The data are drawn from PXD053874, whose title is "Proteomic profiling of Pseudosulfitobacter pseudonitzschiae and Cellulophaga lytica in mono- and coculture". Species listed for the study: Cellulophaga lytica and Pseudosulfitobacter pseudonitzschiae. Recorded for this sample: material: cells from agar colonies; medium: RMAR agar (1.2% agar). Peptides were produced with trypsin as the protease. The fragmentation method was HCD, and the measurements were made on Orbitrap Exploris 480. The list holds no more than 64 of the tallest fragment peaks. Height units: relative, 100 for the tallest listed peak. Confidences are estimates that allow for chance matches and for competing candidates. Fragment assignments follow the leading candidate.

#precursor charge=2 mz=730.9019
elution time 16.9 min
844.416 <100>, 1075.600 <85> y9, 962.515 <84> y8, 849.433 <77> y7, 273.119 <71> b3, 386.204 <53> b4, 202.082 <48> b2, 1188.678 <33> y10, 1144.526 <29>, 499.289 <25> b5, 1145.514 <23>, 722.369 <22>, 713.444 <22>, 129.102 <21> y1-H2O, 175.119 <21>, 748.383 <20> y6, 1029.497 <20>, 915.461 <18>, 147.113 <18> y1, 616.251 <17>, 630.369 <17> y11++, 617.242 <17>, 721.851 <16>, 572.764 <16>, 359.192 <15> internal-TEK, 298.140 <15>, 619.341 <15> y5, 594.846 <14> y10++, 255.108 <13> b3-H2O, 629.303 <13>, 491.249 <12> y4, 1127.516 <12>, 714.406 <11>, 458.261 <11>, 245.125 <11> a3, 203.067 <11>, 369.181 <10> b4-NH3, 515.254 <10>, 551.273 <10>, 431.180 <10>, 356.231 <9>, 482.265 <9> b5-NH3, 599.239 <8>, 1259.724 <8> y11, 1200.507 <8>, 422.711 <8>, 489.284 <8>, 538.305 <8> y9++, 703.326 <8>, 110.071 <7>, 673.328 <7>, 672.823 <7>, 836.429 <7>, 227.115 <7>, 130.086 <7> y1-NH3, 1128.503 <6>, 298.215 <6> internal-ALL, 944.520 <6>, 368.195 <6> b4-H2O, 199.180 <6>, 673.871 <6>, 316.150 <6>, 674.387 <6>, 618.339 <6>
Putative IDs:
1. NSALLITEKQSEK - 99%
Modified residues: none
Error: +0.7 ppm
Bond coverage: 9 of 12
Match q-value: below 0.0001
Taxon: Cellulophaga lytica
Neutral mass: 1459.789 Da